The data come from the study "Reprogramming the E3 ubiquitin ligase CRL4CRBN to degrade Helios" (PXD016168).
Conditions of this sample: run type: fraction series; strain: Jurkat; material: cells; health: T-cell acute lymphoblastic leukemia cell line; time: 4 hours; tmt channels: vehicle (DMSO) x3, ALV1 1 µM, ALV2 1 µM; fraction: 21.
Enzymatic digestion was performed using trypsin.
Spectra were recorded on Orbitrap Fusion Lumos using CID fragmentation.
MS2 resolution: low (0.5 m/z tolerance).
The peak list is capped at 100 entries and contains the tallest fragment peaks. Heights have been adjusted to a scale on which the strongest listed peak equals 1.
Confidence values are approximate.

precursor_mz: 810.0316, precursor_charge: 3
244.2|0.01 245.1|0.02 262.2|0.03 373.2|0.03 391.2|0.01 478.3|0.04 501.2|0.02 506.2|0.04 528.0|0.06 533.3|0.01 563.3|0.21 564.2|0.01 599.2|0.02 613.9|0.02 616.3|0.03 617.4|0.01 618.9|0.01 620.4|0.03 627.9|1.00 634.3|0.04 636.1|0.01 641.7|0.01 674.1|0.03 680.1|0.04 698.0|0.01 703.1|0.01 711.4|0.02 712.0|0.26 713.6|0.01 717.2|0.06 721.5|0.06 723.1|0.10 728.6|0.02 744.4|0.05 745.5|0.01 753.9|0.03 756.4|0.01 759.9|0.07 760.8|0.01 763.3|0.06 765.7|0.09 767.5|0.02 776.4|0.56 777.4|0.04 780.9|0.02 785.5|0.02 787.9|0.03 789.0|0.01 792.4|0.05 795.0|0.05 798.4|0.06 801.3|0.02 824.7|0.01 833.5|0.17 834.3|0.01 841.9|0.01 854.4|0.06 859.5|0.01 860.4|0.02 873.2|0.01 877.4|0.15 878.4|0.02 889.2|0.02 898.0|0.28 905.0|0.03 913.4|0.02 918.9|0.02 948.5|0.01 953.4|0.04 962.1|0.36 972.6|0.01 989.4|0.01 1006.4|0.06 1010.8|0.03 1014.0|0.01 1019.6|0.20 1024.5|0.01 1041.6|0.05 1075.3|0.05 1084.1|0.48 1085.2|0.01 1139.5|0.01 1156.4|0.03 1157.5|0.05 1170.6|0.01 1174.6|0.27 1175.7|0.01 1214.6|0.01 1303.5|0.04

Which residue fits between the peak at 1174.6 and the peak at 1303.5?
The residue mass of glutamate (E) is 129.0, which matches the gap of 128.9.

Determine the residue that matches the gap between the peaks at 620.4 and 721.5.
The peaks are 101.1 apart, matching threonine (T) with residue mass 101.0.

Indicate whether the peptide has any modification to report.
Yes. Modification entry: a TMT 6/10/11-plex tag on the N-terminus.

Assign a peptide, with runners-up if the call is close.
(+229.16)-TAMSTPHVAEPAENEQDEQD [secure]

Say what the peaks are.
627.9 is b(10) 2+, 776.4 is b(13) 2+, 1084.1 is b(18) 2+, 962.1 is b(16) 2+, 898.0 is b(15) 2+, 1174.6 is y(10), 712.0 is b(12) 2+, 563.3 is b(9) 2+, 1019.6 is b(17) 2+, 833.5 is b(14) 2+, 877.4 is y(7), 528.0 is b(8) 2+, 721.5 is b(5), 854.4 is y(15) 2+, 1006.4 is y(8), 763.3 is y(6), 1157.5 is y(10)-NH3, 634.3 is y(5), 1303.5 is y(11), 506.2 is y(4), 478.3 is b(7) 2+, 373.2 is y(3)-H2O, 905.0 is y(16) 2+, 616.3 is y(5)-H2O, 620.4 is b(4), 262.2 is y(2), 860.4 is y(7)-NH3, 878.4 is y(7) isotope, 617.4 is y(5)-H2O isotope, 1175.7 is y(10) isotope

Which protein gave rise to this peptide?
Moesin (MSN, P26038), residues 465 to 484.

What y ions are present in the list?
y2, y4, y5, y6, y7, y8, y10, y11, y15 and y16.